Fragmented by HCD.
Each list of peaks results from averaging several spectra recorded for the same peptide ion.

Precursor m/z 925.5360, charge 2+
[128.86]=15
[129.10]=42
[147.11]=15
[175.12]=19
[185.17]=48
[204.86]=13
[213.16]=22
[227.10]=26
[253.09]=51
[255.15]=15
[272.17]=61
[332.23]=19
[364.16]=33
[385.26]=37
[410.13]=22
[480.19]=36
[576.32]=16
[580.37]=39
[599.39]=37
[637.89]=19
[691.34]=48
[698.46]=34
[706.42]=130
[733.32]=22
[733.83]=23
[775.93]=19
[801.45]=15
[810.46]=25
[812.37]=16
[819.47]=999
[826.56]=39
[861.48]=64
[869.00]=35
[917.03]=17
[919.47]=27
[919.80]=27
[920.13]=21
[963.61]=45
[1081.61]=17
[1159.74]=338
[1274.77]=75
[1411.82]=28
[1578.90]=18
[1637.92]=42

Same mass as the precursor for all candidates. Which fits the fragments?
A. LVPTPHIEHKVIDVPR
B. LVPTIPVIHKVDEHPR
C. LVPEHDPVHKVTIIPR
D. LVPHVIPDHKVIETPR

Which one? C, LVPEHDPVHKVTIIPR. Ion types: b and y; matched: 7 for A, 8 for B, 20 for C and 7 for D.

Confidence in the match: firm, 99%
Peak assignments:
175.12	y1
185.17	a2
213.16	b2
227.10	PE internal
253.09	HD internal
255.15	y2-NH3
272.17	y2
364.16	PEH internal
385.26	y3
576.32	b5
580.37	y10 2+
599.39	y5
637.89	y11 2+
691.34	b6
698.46	y6
706.42	y12 2+
810.46	y14-H2O 2+
819.47	y14 2+
826.56	y7
869.00	y15 2+
917.03	p-NH3 2+
963.61	y8
1159.74	y10
1274.77	y11
1411.82	y12
1578.90	b14
1637.92	y14